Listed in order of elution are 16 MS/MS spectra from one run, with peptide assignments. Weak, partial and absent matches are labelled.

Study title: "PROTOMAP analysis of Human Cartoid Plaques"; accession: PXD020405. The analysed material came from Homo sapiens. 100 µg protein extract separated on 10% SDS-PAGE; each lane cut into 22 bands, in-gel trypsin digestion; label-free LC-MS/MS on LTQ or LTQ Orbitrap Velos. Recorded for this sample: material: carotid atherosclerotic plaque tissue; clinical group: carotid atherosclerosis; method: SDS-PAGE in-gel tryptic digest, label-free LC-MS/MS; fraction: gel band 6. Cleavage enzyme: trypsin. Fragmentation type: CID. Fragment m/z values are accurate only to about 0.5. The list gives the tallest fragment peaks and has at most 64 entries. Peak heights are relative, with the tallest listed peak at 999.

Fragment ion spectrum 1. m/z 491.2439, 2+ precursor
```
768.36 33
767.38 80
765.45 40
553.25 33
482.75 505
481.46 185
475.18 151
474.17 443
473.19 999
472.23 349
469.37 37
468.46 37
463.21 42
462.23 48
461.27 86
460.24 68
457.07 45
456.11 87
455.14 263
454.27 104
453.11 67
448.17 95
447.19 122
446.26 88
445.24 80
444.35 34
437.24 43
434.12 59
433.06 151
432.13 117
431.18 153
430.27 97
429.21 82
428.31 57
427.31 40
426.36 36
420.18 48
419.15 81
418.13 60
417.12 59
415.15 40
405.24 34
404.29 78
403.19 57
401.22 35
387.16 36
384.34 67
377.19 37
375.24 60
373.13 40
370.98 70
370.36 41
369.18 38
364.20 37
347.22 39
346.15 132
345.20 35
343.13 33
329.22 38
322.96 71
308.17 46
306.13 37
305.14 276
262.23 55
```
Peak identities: y3 +EAR at 375.24 | y4-NH3 at 415.15 | b3-H2O at 387.16 | b4-NH3 at 445.24 | a3 at 377.19
Proposed sequence: YQLGSGEAR picked at isotope +1
Match probability: 0.25
Close rivals: C[Carbamidomethyl]DIWEKK picked at isotope +3 (prob. 0.05)
Another sequence also explains some of the peaks.

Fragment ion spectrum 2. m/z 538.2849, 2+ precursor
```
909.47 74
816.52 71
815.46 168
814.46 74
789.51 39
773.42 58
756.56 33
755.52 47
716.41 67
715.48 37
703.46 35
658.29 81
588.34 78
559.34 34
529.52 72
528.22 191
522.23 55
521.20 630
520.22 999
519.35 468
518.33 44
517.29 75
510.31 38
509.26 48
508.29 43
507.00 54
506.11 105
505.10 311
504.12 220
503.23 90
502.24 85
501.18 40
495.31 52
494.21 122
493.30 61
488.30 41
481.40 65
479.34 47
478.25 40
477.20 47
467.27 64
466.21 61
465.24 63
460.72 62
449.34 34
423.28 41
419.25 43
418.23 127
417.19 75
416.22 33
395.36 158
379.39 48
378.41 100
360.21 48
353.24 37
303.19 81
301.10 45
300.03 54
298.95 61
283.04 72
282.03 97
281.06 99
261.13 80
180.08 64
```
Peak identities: y2 +QR at 303.19 | y3 +N[Deamidated] at 418.23 | y4 +V at 517.29 | y5 +A at 588.34 | y6 +Q at 716.41 | y7 +V at 815.46 | b2 +LM[Oxidation] at 261.13 | b3 +V at 360.21 | b4 +Q at 488.30 | b5 +A at 559.34 | b6 +V at 658.29 | b7 +N[Deamidated] at 773.42 | y3 isotope at 419.25 | y7 isotope at 816.52
Proposed sequence: LM[Oxidation]VQAVN[Deamidated]QR
Match probability: 0.75

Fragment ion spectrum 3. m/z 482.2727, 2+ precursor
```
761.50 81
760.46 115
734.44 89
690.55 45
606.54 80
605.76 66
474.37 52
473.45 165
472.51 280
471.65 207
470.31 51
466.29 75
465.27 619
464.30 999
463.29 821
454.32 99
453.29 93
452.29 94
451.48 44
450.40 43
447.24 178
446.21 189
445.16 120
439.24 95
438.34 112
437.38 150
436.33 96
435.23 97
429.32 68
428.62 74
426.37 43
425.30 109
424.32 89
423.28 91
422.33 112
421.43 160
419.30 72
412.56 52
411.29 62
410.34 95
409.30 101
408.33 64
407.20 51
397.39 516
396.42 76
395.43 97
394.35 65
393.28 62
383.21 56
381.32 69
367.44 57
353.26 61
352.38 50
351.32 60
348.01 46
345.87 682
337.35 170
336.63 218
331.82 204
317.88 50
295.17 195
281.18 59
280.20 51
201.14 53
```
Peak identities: y3 +MIR at 419.30 | y5 +EW at 734.44 | precursor-H2O 2+ at 471.65
Proposed sequence: LLEWMIR picked at isotope +3
Match probability: 0.35

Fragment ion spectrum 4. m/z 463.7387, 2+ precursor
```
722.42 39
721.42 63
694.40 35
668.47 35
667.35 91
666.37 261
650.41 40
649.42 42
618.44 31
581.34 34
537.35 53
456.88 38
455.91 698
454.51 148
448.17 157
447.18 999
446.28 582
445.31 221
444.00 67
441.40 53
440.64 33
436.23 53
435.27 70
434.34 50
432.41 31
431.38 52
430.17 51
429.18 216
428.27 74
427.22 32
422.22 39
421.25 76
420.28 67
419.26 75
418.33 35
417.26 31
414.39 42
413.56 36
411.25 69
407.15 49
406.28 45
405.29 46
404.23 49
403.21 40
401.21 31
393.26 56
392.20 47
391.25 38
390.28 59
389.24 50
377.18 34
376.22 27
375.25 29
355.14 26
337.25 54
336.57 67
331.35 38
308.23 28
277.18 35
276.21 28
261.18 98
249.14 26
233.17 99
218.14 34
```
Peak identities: y2 +NK at 261.18 | y3 +K at 389.24 | b2 +FE at 277.18 | b5 +NFK at 666.37 | a2 at 249.14 | precursor-H2O 2+ at 454.51 | b5 isotope at 667.35
Proposed sequence: FENFKNK
Match probability: 0.50

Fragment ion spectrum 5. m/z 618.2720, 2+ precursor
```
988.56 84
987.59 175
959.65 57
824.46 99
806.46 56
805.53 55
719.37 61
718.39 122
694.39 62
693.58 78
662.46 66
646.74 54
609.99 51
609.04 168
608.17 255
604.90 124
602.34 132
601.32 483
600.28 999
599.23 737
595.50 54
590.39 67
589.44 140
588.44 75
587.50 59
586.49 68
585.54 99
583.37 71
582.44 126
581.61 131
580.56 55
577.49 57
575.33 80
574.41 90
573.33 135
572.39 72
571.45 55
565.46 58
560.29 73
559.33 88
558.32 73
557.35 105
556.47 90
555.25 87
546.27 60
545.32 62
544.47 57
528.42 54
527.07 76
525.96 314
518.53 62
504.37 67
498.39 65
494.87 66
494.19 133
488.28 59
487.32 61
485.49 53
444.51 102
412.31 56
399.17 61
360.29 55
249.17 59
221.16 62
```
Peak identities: y7 at 824.46 | y8 +Y at 987.59 | y8 2+ at 494.19 | b2 +TF at 249.17 | b3 +Y at 412.31 | y7-H2O at 806.46 | a2 at 221.16 | y8 isotope at 988.56
Proposed sequence: TFYSC[Carbamidomethyl]TTE[Methyl]GR
Match probability: 0.25

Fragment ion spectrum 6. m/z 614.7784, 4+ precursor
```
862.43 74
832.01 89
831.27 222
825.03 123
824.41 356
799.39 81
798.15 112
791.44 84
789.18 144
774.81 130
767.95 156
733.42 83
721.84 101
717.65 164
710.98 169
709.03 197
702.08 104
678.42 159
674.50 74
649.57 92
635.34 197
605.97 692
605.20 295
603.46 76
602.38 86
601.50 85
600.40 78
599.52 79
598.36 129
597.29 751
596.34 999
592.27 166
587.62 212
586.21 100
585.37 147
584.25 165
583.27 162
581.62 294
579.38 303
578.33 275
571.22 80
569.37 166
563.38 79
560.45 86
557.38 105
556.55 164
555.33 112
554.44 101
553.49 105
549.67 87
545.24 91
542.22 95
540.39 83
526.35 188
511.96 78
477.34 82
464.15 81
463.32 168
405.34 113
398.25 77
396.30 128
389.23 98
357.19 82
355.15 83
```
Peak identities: y5 at 592.27 | y12 2+ at 674.50 | y14 2+ +C[Carbamidomethyl]S at 798.15 | b6 at 733.42 | b8 2+ +EC[Carbamidomethyl] at 511.96 | b9 2+ +S at 555.33 | b13 2+ at 767.95 | b14 2+ +I at 824.41
Proposed sequence: DC[Carbamidomethyl]KDVDEC[Carbamidomethyl]SLKPSIC[Carbamidomethyl]GTAVC[Propionamide]K
Match probability: 0.35

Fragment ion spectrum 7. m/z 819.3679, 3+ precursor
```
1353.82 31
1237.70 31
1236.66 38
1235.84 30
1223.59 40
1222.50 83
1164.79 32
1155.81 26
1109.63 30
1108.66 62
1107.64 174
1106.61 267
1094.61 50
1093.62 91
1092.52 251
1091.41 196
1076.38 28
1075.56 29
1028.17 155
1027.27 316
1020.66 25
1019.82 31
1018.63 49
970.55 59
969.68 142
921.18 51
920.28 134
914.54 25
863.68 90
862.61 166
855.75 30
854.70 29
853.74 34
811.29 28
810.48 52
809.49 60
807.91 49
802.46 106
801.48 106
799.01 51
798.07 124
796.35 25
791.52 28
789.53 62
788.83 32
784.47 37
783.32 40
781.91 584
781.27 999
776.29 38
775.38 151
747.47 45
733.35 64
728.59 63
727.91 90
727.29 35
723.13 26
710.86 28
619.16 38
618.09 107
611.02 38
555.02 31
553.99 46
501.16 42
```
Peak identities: y7 at 809.49 | y10 +PSI at 1106.61 | y10 2+ at 553.99 | y11 2+ +K at 618.09 | y14 2+ +C[Carbamidomethyl]SL at 798.07 | y15 2+ +E at 862.61 | y16 2+ +D at 920.28 | y17 2+ +V at 969.68 | y18 2+ +D at 1027.27 | y19 3+ +K at 727.91 | y20 3+ +C[Carbamidomethyl] at 781.27 | b6 at 733.35 | b10 at 1222.50 | b9-NH3 at 1092.52 | b9-H2O or y19 2+ at 1091.41 | b9-NH3 isotope at 1093.62 | y10 isotope at 1107.64 | b10 isotope at 1223.59
Proposed sequence: DC[Carbamidomethyl]KDVDEC[Carbamidomethyl]SLKPSIC[Carbamidomethyl]GTAVC[Propionamide]K
Match probability: 0.70

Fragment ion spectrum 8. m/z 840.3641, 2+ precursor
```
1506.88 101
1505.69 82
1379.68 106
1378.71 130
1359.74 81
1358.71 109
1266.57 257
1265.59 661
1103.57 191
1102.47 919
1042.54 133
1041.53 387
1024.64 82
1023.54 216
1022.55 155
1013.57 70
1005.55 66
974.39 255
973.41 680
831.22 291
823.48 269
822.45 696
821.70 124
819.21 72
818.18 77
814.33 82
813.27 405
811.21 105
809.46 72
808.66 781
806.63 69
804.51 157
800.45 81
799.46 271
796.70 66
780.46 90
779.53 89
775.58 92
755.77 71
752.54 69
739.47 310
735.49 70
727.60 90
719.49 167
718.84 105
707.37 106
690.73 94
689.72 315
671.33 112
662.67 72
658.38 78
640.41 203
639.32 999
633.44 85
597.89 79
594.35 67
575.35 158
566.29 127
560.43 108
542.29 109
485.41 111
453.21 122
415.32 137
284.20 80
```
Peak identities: y3 +YM[Oxidation]R at 485.41 | y4 +G at 542.29 | y5 +P at 639.32 | y6 +C[Propionamide] at 813.27 | y7 +C[Carbamidomethyl] at 973.41 | y8 +E at 1102.47 | y9 +Y at 1265.59 | y9 2+ at 633.44 | y10 +L at 1378.71 | y10 2+ at 689.72 | y11 2+ +V at 739.47 | b4 at 415.32 | b6 +YE at 707.37 | b8 +C[Carbamidomethyl]C[Propionamide] at 1041.53 | b11 +PGY at 1358.71 | b12 +M[Oxidation] at 1505.69 | b3-H2O at 284.20 | b5-H2O at 560.43 | b8-H2O at 1023.54 | a8 at 1013.57 | precursor-H2O 2+ at 831.22 | y5 isotope at 640.41 | y6 isotope at 814.33 | y7 isotope at 974.39 | b8-H2O isotope at 1024.64 | b8 isotope at 1042.54 | y8 isotope at 1103.57 | y9 isotope at 1266.57 | b11 isotope at 1359.74 | y10 isotope at 1379.68
Proposed sequence: TTVLYEC[Carbamidomethyl]C[Propionamide]PGYM[Oxidation]R
Match probability: 0.80
Close rivals: TTVLYEC[Carbamidomethyl]C[Propionamide]P[Oxidation]GYMR (prob. 0.10)
The fragments leave the site open.
Species: Homo sapiens

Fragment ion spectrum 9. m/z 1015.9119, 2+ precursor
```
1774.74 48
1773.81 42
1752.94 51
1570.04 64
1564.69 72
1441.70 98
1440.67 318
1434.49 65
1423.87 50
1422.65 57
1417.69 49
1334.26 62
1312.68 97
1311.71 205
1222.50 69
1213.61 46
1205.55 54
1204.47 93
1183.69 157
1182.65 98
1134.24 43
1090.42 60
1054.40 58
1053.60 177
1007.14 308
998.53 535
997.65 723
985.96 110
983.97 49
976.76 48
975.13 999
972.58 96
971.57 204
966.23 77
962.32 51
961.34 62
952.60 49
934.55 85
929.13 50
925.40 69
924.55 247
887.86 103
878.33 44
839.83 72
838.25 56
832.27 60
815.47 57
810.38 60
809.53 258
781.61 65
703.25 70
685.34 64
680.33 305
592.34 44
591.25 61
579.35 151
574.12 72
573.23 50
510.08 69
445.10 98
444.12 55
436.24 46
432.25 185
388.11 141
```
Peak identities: y4 at 432.25 | y5 +F at 579.35 | y6 +T at 680.33 | y7 +E at 809.53 | y8 +N[Deamidated] at 924.55 | y9 +E at 1053.60 | y10 +E at 1182.65 | y11 +E at 1311.71 | y12 +E at 1440.67 | y15 +M[Oxidation]GE at 1773.81 | y15 2+ at 887.86 | b5 at 591.25 | b10 at 1222.50 | y12-H2O at 1422.65 | b3-NH3 at 388.11 | b4-H2O at 444.12 | b4-NH3 at 445.10 | b5-H2O at 573.23 | b6-NH3 at 703.25 | b7-NH3 at 832.27 | b8-NH3 at 961.34 | b9-NH3 at 1090.42 | b10-H2O at 1204.47 | b12-H2O at 1434.49 | precursor-H2O 2+ at 1007.14 | y7 isotope at 810.38 | y8 isotope at 925.40 | y11 isotope at 1312.68 | y12 isotope at 1441.70 | y15 isotope at 1774.74
Proposed sequence: QEM[Oxidation]GEEEEEN[Deamidated]ETFGLSR
Match probability: 0.99
Calculated monoisotopic mass: 2029.8059 Da | Error: +1.7 ppm | Cleavages seen: 10 of 16 | Species: Homo sapiens

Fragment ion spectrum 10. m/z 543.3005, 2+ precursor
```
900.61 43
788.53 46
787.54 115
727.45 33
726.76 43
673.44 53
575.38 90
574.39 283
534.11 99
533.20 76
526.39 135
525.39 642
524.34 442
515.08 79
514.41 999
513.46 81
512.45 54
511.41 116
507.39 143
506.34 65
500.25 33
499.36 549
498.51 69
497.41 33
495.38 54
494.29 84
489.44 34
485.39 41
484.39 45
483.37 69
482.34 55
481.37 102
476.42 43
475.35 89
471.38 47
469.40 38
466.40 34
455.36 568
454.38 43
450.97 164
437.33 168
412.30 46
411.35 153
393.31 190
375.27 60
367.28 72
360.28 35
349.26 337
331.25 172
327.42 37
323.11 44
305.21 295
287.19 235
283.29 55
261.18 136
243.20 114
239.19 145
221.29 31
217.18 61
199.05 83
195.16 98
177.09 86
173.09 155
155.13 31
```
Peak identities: y3 +NAR at 360.28 | y4 +D at 475.35 | y5 +V at 574.39 | y6 +V at 673.44 | b5-H2O at 494.29 | precursor-H2O 2+ at 534.11 | y5 isotope at 575.38
Proposed sequence: ALLN[Deamidated]VVDNAR
Match probability: 0.50

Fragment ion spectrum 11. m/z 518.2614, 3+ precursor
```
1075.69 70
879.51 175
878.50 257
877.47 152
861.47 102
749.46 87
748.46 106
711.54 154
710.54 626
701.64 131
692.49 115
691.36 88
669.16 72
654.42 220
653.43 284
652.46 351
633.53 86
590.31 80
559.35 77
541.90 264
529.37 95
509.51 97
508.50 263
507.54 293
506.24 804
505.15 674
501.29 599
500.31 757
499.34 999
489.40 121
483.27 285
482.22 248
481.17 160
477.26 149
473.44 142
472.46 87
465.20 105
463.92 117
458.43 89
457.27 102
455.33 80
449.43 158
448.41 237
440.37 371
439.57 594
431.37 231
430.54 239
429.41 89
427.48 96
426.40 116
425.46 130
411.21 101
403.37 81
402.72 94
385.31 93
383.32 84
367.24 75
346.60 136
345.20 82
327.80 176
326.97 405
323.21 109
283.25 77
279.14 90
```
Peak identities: y4 at 477.26 | y5 +I at 590.31 | y6 +T at 691.36 | y7 2+ +L at 402.72 | y11 2+ at 633.53 | y12 2+ +A at 669.16 | b9 at 861.47 | b11 +TI at 1075.69 | b14 2+ +ESK at 710.54 | b6-H2O at 457.27 | b11-H2O 2+ at 529.37
Proposed sequence: GSAASTC[Carbamidomethyl]ILTIESKN picked at isotope +1
Match probability: 0.55

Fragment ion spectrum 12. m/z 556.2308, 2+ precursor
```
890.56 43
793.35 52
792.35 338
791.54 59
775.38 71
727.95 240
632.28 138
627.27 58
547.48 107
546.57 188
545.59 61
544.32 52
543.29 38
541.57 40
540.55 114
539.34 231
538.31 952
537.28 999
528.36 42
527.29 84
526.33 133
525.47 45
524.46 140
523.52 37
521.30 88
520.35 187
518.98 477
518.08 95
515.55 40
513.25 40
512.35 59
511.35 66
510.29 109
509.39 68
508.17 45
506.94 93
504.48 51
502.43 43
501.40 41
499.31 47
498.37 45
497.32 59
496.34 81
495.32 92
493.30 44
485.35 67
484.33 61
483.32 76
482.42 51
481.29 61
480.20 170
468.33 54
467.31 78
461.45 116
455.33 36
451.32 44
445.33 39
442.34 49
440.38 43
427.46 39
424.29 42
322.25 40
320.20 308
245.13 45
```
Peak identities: y3 +PM[Oxidation]G at 320.20 | y4 +C[Carbamidomethyl] at 480.20 | y5 +F at 627.27 | b5 at 485.35 | b6 +F at 632.28 | b7 +C[Carbamidomethyl] at 792.35 | b5-H2O at 467.31 | b7-NH3 at 775.38 | y4 isotope at 481.29 | b7 isotope at 793.35
Proposed sequence: VGVNDFC[Carbamidomethyl]PM[Oxidation]G
Match probability: 0.65

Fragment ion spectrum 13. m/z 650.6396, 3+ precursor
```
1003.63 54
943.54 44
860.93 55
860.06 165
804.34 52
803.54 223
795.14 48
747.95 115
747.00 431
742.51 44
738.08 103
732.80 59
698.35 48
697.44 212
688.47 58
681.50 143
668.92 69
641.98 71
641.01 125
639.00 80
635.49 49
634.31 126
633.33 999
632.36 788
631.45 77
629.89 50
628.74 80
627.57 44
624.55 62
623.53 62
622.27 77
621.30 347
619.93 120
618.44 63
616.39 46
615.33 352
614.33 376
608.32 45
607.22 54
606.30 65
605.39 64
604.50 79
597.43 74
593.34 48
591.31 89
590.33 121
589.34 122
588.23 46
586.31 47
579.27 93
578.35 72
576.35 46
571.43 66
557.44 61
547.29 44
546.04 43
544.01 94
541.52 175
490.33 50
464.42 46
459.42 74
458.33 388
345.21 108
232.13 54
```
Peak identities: y2 +GR at 232.13 | y3 +L at 345.21 | y4 +L at 458.33 | y5 +V at 557.44 | y6 +G at 614.33 | y7 +Q at 742.51 | y12 2+ at 681.50 | b5 at 490.33 | b6 +V at 589.34 | b10 2+ at 547.29 | b12 2+ +DQ at 668.92 | b13 2+ +G at 697.44 | b14 2+ +V at 747.00 | b15 2+ +L at 803.54 | b16 2+ +L at 860.06 | b14-H2O 2+ at 738.08 | y4 isotope at 459.42
Proposed sequence: VVSGM[Oxidation]VNC[Carbamidomethyl]N[Deamidated]DDQGVLLGR
Match probability: 0.55
Close rivals: VVSGM[Oxidation]VN[Deamidated]C[Carbamidomethyl]NDDQGVLLGR (prob. 0.40)
The fragments leave the site open.
Species: Homo sapiens

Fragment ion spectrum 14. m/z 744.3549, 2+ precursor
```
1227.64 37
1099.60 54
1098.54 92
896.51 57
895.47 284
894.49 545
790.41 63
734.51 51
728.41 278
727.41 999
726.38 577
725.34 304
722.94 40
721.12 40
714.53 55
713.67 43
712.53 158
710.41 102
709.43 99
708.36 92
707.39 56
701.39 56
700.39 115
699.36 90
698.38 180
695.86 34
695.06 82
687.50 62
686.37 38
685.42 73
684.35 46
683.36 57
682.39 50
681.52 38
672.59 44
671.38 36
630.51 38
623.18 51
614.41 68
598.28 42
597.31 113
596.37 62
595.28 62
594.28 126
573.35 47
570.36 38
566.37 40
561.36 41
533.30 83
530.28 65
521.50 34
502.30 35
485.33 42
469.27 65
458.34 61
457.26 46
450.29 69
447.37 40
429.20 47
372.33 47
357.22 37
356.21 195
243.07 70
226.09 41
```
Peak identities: y3 +TC[Carbamidomethyl]R[Methyl] at 450.29 | y4 +F at 597.31 | y5 +T at 698.38 | y7 +PV at 894.49 | y9 +GM[Oxidation] at 1098.54 | y10 +E at 1227.64 | y10 2+ at 614.41 | b4 at 447.37 | b5 +M[Oxidation] at 594.28 | b7 +PV at 790.41 | b3-H2O at 372.33 | b4-H2O at 429.20 | a5 at 566.37 | b5 isotope at 595.28 | y4 isotope at 598.28 | y5 isotope at 699.36 | y7 isotope at 895.47 | y9 isotope at 1099.60
Proposed sequence: IFEGM[Oxidation]PVTFTC[Carbamidomethyl]R[Methyl]
Match probability: 0.90
Calculated monoisotopic mass: 1486.6949 Da | Error: +0.3 ppm | Cleavages seen: 7 of 11 | Species: Homo sapiens

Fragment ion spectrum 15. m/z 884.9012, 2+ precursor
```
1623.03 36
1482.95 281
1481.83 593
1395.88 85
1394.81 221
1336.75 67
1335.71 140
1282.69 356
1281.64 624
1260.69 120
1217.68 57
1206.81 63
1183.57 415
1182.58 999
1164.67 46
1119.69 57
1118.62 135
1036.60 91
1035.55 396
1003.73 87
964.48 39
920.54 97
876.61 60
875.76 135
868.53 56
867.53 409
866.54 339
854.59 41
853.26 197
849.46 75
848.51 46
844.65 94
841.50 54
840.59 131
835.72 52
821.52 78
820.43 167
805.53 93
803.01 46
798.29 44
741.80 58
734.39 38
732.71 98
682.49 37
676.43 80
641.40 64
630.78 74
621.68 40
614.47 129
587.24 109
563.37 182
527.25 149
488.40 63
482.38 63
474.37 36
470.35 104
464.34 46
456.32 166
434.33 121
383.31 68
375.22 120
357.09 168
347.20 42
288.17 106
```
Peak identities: y4 at 434.33 | y5 +E at 563.37 | y6 +I at 676.43 | y7 +E at 805.53 | y8 +D at 920.54 | y9 +D at 1035.55 | y10 +M[Oxidation] at 1182.58 | y11 +V at 1281.64 | y11 2+ at 641.40 | y12 +L at 1394.81 | y13 +S at 1481.83 | b2 +C[Propionamide]L at 288.17 | b3 +S at 375.22 | b4 +L at 488.40 | b5 +V at 587.24 | b6 +M[Oxidation] at 734.39 | b7 +D at 849.46 | b8 +D at 964.48 | b10 +EI at 1206.81 | b11 +E at 1335.71 | y10-H2O at 1164.67 | b4-H2O at 470.35 | precursor-H2O 2+ at 875.76 | y9 isotope at 1036.60 | y10 isotope at 1183.57 | y11 isotope at 1282.69 | b11 isotope at 1336.75 | y12 isotope at 1395.88 | y13 isotope at 1482.95
Proposed sequence: C[Propionamide]LSLVM[Oxidation]DDEIESEAK
Match probability: 0.90
Calculated monoisotopic mass: 1767.7907 Da | Error: -1.6 ppm | Cleavages seen: 10 of 14 | Species: Homo sapiens

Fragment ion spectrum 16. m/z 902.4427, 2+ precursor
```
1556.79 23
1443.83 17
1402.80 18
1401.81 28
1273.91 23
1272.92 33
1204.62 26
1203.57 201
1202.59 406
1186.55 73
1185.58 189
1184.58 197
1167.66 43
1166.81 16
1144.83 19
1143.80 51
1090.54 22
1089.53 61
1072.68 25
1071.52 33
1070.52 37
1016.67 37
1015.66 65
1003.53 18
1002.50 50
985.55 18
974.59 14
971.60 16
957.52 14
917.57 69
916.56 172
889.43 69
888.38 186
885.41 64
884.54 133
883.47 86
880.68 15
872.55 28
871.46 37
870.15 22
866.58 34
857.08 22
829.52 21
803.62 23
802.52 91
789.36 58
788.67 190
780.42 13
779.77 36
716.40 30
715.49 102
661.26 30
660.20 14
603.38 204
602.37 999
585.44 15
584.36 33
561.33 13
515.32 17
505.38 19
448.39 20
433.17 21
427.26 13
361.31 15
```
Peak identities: none
Proposed sequence: unidentified